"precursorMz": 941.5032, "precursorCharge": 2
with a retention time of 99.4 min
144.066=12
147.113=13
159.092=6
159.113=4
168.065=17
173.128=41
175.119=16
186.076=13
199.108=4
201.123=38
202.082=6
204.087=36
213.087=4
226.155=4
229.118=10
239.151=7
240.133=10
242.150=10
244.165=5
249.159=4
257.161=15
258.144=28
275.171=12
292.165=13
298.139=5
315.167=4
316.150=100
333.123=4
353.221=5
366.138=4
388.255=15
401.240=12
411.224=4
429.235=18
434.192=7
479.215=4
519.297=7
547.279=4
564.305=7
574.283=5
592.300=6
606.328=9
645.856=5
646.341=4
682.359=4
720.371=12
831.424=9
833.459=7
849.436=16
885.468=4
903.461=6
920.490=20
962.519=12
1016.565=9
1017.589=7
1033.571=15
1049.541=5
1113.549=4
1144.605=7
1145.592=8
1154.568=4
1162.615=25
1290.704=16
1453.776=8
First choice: SLDLYKELSLNSMLQK
Chance of being right: 99%
Competing matches: none close
Modifications: none; Formula: C83H140N20O27S; Monoisotopic mass: 1880.9918 Da; Mass error: +0.1 ppm; Intensity explained: 68%; Protein: Ribonuclease T2 (RNASET2, F6XNT7); Residues: 96-111
Fragment annotation: [(316.150, "b3"), (173.128, "a2"), (201.123, "b2"), (258.144, "y2-NH3"), (920.490, "y8"), (429.235, "b4"), (1290.704, "y11"), (849.436, "b7"), (1033.571, "y9"), (257.161, "y2-H2O"), (388.255, "y3"), (147.113, "y1"), (292.165, "int. YK"), (720.371, "y6"), (275.171, "y2"), (962.519, "b8"), (401.240, "a4"), (242.150, "int. LQ"), (229.118, "int. LD"), (606.328, "y5"), (831.424, "b7-H2O"), (1453.776, "y12"), (833.459, "y7"), (564.305, "a5"), (519.297, "y4"), (592.300, "b5"), (903.461, "y8-NH3"), (202.082, "int. NS"), (645.856, "y11^2+"), (574.283, "b5-H2O"), (298.139, "b3-H2O"), (333.123, "int. NSM"), (315.167, "int. SLN"), (411.224, "b4-H2O"), (682.359, "b12^2+")]

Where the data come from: The origin of the sample is Equus caballus. The proteins had been digested by trypsin. Which fragmentation method? HCD.